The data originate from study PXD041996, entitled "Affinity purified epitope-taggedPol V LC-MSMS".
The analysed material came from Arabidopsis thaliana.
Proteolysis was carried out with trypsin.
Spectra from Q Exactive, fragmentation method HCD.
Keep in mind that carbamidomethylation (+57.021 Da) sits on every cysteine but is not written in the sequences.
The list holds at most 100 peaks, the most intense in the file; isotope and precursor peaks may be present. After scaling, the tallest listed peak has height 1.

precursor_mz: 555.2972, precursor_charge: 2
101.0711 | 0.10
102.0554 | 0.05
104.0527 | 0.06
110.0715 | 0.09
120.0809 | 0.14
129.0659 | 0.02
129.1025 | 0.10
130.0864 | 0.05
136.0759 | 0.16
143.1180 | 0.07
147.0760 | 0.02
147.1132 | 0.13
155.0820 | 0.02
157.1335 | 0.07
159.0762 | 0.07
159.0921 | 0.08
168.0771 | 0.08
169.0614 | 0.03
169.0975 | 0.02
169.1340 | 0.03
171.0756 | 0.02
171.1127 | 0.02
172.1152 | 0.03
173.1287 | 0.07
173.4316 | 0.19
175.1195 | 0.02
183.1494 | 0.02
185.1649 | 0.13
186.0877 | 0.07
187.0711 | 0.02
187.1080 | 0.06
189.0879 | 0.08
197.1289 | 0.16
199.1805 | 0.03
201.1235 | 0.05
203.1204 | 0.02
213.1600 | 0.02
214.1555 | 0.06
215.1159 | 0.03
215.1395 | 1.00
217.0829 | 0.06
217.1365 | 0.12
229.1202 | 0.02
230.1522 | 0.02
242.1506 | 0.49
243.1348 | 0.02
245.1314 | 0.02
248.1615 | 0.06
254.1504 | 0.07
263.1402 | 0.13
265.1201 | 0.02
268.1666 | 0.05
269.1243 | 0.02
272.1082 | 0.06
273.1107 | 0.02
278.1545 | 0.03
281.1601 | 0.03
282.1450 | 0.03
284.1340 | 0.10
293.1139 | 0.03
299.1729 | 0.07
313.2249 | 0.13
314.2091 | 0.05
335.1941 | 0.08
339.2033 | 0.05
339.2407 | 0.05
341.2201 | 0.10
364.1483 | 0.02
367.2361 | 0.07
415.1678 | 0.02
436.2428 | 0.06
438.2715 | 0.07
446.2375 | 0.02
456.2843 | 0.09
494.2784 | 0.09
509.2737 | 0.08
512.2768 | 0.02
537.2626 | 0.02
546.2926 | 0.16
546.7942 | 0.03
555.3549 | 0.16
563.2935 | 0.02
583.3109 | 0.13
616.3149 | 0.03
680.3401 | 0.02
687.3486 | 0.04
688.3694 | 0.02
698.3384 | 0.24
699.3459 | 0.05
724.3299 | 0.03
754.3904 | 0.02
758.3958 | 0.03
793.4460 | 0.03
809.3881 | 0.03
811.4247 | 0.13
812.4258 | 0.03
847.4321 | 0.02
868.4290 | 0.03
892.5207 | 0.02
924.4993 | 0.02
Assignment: QGIIDFTSTK
How sure: 50%
Lower-ranked matches: QGLIDFTSTK [50%]
Neutral mass: 1108.580 Da
Matched peaks (top candidate): 147.11 [y1], 248.16 [y2], 335.19 [y3], 436.24 [y4], 583.31 [y5], 698.34 [y6], 811.42 [y7], 924.50 [y8], 186.09 [b2], 299.17 [b3], 129.10 [y1-H2O], 130.09 [y1-NH3], 230.15 [y2-H2O], 168.08 [b2-H2O], 169.06 [b2-NH3], 281.16 [b3-H2O], 282.15 [b3-NH3], 509.27 [b5-H2O], 101.07 [a1], 546.29 [prec-H2O++], 120.08 [immonium F], 546.79 [prec-H2O++ iso1], 699.35 [y6 iso1], 812.43 [y7 iso1]